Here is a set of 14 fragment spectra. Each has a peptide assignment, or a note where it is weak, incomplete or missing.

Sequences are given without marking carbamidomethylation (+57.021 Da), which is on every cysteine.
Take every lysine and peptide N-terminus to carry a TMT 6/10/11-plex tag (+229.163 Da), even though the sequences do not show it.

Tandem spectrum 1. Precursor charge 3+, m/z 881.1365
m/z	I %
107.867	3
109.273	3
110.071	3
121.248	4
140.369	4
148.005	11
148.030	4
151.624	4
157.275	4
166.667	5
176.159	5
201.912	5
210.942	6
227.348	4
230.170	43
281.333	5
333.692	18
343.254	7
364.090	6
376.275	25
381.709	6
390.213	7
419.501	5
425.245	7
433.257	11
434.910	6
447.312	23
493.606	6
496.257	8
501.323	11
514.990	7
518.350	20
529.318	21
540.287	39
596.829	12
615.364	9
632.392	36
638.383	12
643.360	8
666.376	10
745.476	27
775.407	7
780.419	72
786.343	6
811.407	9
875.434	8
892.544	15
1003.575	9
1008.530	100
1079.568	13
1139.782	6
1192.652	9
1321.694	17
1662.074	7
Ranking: {"LGEHNIDALEGNEQFINAAK": "more likely than not"}
Assigned peaks:
110.071,imm H
230.170,tag ion
333.692,b4^2
343.254,b1
376.275,y1
381.709,b5-18^2
447.312,y2
496.257,b7-17^2
501.323,a3
518.350,y3
529.318,b3
540.287,b8^2
596.829,b9^2
615.364,y4-17
632.392,y4
638.383,a4
666.376,b4
745.476,y5
780.419,b5
811.407,b13^2
875.434,b14^2
892.544,y6
1003.575,y7-17
1008.530,b7
1079.568,b8
1192.652,b9
1321.694,b10

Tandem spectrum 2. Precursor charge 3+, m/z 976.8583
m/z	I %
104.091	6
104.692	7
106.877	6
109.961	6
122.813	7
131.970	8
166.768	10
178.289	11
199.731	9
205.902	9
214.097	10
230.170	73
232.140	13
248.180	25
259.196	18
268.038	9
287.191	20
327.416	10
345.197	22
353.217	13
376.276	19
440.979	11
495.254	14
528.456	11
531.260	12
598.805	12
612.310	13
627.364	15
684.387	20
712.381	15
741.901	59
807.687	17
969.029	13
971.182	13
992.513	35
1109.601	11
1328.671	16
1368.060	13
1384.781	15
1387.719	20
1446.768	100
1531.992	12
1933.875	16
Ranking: {"GPP[Oxidation]GSAGSPGKDGLNGLP[Oxidation]GPIGPP[Oxidation]GP[Oxidation]R": "less likely", "GPP[Oxidation]GSAGSPGKDGLNGLP[Oxidation]GPIGP[Oxidation]P[Oxidation]GPR": "less likely"}
Too few site-determining ions to place the modification firmly.
Assigned peaks (first sequence):
230.170,tag ion
259.196,a1
287.191,b1
612.310,y6
627.364,PGKD internal
684.387,b11^2
712.381,b6
741.901,b12^2
969.029,b17^2
971.182,p-17^3
992.513,y10
1446.768,y15

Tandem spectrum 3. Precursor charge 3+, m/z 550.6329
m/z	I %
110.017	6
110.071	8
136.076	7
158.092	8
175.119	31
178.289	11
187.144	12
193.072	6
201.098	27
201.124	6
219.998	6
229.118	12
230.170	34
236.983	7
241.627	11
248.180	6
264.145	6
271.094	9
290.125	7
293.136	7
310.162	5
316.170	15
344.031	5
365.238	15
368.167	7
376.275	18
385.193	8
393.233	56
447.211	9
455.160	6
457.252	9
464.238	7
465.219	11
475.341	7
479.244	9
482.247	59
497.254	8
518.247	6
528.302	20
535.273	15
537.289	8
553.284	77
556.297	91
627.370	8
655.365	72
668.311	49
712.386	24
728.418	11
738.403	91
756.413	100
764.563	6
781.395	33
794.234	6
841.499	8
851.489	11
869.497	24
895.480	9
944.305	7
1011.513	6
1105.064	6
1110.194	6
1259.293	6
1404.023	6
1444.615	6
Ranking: {"YYVTIIDAPGH[Oxidation]R": "about even", "YYVTIIDAP[Oxidation]GHR": "less likely"}
Too few site-determining ions to place the modification firmly.
Assigned peaks (first sequence):
110.071,imm H
136.076,imm Y
158.092,y1-17
175.119,y1
201.124,VT internal
229.118,ID internal
230.170,tag ion
241.627,y4^2
310.162,y2-18
365.238,a1
368.167,y3-17
385.193,y3
393.233,b1
464.238,y4-18
465.219,y4-17
482.247,y4
528.302,a2
553.284,y5
556.297,b2
627.370,a3
655.365,b3
668.311,y6
728.418,a4
756.413,b4
781.395,y7
841.499,a5
851.489,b5-18
869.497,b5

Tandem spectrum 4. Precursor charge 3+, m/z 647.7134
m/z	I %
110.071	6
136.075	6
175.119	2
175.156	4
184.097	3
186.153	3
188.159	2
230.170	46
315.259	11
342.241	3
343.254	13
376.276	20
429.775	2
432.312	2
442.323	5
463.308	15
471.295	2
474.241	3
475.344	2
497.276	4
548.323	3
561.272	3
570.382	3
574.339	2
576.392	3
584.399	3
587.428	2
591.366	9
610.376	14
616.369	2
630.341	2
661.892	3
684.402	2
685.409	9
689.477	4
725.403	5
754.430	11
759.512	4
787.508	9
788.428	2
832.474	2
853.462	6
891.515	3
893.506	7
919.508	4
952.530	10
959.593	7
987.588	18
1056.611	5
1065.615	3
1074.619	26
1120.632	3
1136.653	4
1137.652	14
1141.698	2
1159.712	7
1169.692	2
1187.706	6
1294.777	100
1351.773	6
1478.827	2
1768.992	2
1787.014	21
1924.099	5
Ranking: {"KAEAESLYQSK": "almost certain"}
Assigned peaks:
136.075,imm Y
230.170,tag ion
376.276,y1
429.775,b4^2
463.308,y2
574.339,y3-17
587.428,b1
591.366,y3
754.430,y4
759.512,a3
787.508,b3
959.593,a5
987.588,b5
1056.611,b6-18
1074.619,b6
1159.712,a7
1169.692,b7-18
1187.706,b7
1478.827,b9

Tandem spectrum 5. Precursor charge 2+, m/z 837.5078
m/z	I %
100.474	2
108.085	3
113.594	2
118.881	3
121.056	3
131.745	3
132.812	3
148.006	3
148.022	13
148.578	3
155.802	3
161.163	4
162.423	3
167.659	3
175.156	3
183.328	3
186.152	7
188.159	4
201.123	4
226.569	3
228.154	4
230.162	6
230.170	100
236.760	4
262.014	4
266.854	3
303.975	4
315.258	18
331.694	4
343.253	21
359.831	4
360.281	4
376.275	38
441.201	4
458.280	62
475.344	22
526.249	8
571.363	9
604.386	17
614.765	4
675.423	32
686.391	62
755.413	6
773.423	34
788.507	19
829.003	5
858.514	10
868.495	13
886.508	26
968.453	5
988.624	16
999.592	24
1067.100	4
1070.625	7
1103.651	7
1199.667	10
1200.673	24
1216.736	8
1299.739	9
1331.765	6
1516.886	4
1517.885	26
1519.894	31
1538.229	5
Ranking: {"LDLDSIIAEVK": "almost certain"}
Assigned peaks:
201.123,SI internal
230.170,tag ion
315.258,a1
343.253,b1
376.275,y1
458.280,b2
475.344,y2
571.363,b3
604.386,y3
675.423,y4
686.391,b4
755.413,b5-18
773.423,b5
788.507,y5
858.514,a6
868.495,b6-18
886.508,b6
988.624,y7
999.592,b7
1070.625,b8
1103.651,y8
1199.667,b9
1216.736,y9
1331.765,y10

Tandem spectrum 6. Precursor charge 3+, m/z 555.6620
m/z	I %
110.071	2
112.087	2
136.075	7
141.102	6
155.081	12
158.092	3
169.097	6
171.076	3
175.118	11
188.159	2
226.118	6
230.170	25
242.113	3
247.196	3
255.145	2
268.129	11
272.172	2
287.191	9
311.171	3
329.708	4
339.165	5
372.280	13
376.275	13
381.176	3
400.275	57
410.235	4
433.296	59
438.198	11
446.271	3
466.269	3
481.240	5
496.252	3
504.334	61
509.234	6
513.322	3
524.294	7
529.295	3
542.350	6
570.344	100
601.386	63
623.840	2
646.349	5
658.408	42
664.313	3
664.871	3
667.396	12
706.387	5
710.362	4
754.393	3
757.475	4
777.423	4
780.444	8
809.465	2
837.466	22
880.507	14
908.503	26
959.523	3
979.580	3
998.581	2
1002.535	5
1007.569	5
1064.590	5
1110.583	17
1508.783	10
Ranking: {"GLP[Oxidation]GPP[Oxidation]GAVGPAGK": "highly likely"}
Assigned peaks:
141.102,PA-28 internal
155.081,GP internal
169.097,PA internal
171.076,P[Oxidation]G internal
226.118,GPA internal
230.170,tag ion
242.113,P[Oxidation]GA internal
268.129,P[Oxidation]GP internal
287.191,b1
329.708,y5^2
339.165,PP[Oxidation]GA internal
372.280,a2
376.275,y1
381.176,P[Oxidation]GPP[Oxidation] internal
400.275,b2
433.296,y2
438.198,P[Oxidation]GPP[Oxidation]G internal
504.334,y3
509.234,P[Oxidation]GPP[Oxidation]GA internal
513.322,b3
542.350,a4
570.344,b4
601.386,y4
658.408,y5
667.396,b5
757.475,y6
780.444,b6
809.465,a7
837.466,b7
880.507,a8
908.503,b8
979.580,a9
998.581,y9
1007.569,b9
1064.590,b10

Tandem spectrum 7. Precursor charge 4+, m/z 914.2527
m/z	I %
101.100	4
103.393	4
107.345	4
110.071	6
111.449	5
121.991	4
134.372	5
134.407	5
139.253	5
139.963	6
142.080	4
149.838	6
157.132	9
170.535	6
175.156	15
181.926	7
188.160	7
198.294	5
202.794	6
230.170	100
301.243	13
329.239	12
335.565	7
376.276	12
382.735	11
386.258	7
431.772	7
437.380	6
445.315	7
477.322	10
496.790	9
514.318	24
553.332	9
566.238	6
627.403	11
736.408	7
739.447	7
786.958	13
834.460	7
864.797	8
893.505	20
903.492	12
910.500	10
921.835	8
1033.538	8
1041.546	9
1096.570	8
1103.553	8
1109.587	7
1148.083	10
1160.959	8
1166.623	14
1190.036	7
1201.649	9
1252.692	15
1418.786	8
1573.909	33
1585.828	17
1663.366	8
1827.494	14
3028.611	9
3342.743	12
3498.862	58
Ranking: {"VGQLHEVLVRPDQLELTEDCKEETK with an M+1 precursor": "highly likely"}
Assigned peaks:
110.071,imm H
230.170,tag ion
301.243,a1
329.239,b1
376.276,y1
382.735,b5^2
386.258,b2
477.322,y2
496.790,b7^2
514.318,b3
553.332,b8^2
627.403,b4
786.958,b12^2
893.505,b6
1252.692,y6

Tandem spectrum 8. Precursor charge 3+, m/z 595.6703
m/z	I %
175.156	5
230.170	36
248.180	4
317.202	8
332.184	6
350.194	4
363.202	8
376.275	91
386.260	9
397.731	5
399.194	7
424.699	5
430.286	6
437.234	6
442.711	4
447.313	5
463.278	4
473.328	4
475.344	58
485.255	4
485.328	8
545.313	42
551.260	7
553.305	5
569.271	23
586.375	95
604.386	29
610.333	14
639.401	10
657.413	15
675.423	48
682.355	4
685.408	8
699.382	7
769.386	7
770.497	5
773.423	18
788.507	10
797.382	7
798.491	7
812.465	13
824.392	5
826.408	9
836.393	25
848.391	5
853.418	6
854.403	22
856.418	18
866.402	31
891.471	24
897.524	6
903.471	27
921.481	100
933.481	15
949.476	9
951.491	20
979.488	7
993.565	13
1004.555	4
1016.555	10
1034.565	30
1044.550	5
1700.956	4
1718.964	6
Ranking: no peptide assigned

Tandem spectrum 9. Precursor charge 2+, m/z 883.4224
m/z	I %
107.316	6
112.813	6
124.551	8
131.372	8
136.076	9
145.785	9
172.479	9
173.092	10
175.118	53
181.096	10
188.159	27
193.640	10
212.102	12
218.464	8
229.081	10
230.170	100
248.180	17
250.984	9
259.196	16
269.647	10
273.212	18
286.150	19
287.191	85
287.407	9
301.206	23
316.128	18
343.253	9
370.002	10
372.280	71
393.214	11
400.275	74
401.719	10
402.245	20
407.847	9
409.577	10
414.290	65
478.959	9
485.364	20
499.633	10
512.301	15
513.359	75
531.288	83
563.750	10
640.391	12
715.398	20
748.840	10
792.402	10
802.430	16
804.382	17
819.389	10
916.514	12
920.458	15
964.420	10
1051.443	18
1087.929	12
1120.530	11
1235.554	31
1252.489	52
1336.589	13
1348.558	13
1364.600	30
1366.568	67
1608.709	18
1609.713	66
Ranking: {"GLPW[Dioxidation]SCSADEVQR": "highly likely"}
Assigned peaks:
175.118,y1
230.170,tag ion
259.196,a1
286.150,y2-17
287.191,b1
316.128,PW[Dioxidation] internal
372.280,a2
400.275,b2
402.245,y3
531.288,y4
715.398,b4
802.430,b5
804.382,y7
964.420,y8
1051.443,y9
1120.530,b8
1235.554,b9
1252.489,y10-17
1348.558,y11-18
1364.600,b10
1366.568,y11

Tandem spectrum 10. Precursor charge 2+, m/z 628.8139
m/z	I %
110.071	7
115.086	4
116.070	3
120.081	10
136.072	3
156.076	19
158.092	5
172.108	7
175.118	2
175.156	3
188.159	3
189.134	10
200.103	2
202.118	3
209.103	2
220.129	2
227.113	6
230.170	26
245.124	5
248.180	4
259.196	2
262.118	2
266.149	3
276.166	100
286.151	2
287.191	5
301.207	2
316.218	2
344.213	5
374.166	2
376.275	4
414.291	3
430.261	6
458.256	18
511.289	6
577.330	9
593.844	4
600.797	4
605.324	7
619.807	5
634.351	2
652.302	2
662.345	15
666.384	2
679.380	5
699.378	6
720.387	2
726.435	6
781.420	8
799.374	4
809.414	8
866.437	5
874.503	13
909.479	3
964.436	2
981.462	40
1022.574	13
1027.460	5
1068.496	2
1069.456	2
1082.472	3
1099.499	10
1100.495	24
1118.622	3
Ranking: {"GGNFGFGDSR[Methyl]": "highly likely"}
Assigned peaks:
120.081,imm F
172.108,y1-17
189.134,y1
230.170,tag ion
259.196,a1
262.118,NF internal
276.166,y2
287.191,b1
316.218,a2
344.213,b2
374.166,y3-17
430.261,a3
458.256,b3
577.330,a4
605.324,b4
619.807,p-18^2
634.351,a5
652.302,y6
662.345,b5
781.420,a6
799.374,y7
809.414,b6
866.437,b7
964.436,b8-17
981.462,b8
1068.496,b9

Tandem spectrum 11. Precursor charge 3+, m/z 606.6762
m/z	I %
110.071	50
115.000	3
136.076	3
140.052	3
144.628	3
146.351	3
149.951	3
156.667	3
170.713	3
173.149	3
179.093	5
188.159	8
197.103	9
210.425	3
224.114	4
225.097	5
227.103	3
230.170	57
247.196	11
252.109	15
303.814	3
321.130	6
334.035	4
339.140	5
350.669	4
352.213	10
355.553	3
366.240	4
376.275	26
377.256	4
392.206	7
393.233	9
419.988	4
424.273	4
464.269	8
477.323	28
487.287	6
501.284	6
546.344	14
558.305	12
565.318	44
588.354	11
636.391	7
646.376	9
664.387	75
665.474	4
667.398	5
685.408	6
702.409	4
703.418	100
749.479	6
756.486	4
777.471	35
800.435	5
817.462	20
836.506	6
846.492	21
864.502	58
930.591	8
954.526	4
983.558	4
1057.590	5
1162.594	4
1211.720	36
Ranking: {"YATVISHNPETK": "almost certain"}
Assigned peaks:
110.071,imm H
136.076,imm Y
197.103,SH-28 internal
224.114,HN-28 internal
225.097,SH internal
227.103,PE internal
230.170,tag ion
252.109,HN internal
321.130,SHN-18 internal
339.140,SHN internal
352.213,y4^2
376.275,y1
393.233,b1
464.269,b2
477.323,y2
501.284,b7^2
558.305,b8^2
565.318,b3
588.354,y3-18
636.391,a4
646.376,b4-18
664.387,b4
685.408,y4-18
703.418,y4
749.479,a5
777.471,b5
800.435,y5-17
817.462,y5
836.506,a6
846.492,b6-18
864.502,b6
954.526,y6
983.558,b7-18

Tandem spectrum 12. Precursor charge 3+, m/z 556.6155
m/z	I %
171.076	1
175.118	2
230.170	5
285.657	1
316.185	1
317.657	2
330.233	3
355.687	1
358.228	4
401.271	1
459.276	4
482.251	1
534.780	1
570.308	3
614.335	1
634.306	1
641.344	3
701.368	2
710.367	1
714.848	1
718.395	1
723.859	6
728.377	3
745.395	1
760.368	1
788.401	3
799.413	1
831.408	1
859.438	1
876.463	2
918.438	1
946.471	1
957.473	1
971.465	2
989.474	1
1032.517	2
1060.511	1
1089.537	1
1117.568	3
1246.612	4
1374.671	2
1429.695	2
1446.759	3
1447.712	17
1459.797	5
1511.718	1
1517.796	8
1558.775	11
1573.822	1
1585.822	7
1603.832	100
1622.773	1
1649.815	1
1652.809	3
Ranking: {"QEM[Oxidation]ASASSSQR[Dimethyl]GR": "less likely"}
Assigned peaks:
175.118,y1
230.170,tag ion
316.185,y5^2
330.233,a1
358.228,b1
459.276,a2
482.251,y9^2
570.308,b3-64
614.335,y5-17
634.306,b3
641.344,b4-64
701.368,y6-17
718.395,y6
728.377,b5-64
788.401,y7-17
799.413,b6-64
859.438,y8-17
876.463,y8
946.471,y9-17
1060.511,b9-64
1117.568,y11-64
1246.612,y12-64

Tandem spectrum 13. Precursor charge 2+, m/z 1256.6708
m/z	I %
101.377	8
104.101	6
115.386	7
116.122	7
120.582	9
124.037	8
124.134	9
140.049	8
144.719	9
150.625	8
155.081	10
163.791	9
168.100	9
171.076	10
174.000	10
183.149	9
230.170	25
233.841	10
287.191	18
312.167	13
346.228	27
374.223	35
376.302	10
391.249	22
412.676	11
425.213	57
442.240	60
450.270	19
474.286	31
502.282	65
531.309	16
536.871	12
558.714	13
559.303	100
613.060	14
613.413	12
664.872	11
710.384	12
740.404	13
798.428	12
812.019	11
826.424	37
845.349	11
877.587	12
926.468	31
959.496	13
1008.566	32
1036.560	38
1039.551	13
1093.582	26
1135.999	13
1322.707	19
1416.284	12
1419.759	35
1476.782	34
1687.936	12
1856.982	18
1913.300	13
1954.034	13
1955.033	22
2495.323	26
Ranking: {"GSQGPP[Oxidation]GPIGPP[Oxidation]GLIGEQGIP[Oxidation]GPR": "more likely than not"}
Assigned peaks:
155.081,GP internal
171.076,P[Oxidation]G internal
230.170,tag ion
287.191,b1
312.167,y3-17
346.228,a2
374.223,b2
425.213,y4-17
442.240,y4
474.286,a3
502.282,b3
531.309,a4
559.303,b4
710.384,y14^2
740.404,y7
798.428,a7
826.424,b7
926.468,y9
1008.566,a9
1036.560,b9
1039.551,y10
1093.582,b10
1322.707,y13
1419.759,y14
1476.782,y15
1856.982,y19
1954.034,y20
1955.033,y20 M+1

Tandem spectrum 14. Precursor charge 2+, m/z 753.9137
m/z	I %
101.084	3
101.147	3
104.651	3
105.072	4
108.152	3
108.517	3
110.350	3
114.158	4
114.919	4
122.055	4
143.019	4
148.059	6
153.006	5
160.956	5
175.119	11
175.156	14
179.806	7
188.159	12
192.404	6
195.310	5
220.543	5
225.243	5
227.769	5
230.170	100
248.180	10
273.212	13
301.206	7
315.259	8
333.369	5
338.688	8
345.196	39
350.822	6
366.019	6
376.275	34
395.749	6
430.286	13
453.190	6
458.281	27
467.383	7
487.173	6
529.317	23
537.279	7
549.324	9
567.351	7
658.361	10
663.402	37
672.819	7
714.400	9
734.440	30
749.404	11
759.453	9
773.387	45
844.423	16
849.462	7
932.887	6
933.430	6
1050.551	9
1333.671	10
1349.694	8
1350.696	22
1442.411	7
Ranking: {"DLAEDAPW[Trp->Kynurenin]K": "highly likely"}
Assigned peaks:
230.170,tag ion
345.196,b1
376.275,y1
430.286,a2
458.281,b2
529.317,b3
549.324,y2-17
658.361,b4
663.402,y3
734.440,y4
773.387,b5
844.423,b6
849.462,y5

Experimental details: Sample from Mus musculus. Peptides were generated by digestion with trypsin. Tandem mass spectra were obtained on Orbitrap Fusion Lumos.